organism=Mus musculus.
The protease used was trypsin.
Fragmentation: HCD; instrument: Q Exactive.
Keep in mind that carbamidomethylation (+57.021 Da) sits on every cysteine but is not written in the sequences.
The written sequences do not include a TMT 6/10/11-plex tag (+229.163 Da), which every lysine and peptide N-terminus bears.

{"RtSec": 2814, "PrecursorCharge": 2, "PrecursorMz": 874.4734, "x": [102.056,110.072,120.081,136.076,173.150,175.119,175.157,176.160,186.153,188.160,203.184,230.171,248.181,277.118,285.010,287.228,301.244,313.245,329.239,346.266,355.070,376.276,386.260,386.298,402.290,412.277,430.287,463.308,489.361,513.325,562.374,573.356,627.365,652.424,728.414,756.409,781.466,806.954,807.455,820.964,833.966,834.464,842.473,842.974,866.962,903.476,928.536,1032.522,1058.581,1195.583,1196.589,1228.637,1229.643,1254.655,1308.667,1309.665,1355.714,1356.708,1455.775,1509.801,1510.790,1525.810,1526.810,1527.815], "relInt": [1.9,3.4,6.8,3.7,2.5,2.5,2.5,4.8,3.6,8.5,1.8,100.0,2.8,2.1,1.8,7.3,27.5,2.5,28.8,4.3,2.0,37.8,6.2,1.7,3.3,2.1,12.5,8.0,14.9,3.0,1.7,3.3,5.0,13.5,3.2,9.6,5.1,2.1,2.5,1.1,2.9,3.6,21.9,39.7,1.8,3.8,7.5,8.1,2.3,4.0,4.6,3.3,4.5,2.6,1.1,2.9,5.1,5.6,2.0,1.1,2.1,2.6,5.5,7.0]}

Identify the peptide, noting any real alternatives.
VTM(ox)NEFEYLK
P(correct): 0.99
Next best: none close

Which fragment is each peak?
102.056 is immonium E; 120.081 is immonium F; 136.076 is immonium Y; 230.171 is tag ion; 301.244 is a1; 329.239 is b1; 376.276 is y1; 402.290 is a2; 412.277 is b2-18; 430.287 is b2; 489.361 is y2; 513.325 is b3-64; 627.365 is b4-64; 652.424 is y3; 756.409 is b5-64; 781.466 is y4; 842.473 is prec-64^2; 842.974 is prec-64^2 iso1; 903.476 is b6-64; 928.536 is y5; 1032.522 is b7-64; 1195.583 is b8-64; 1196.589 is b8-64 iso1; 1254.655 is y8-64; 1308.667 is b9-64; 1355.714 is y9-64; 1356.708 is y9-64 iso1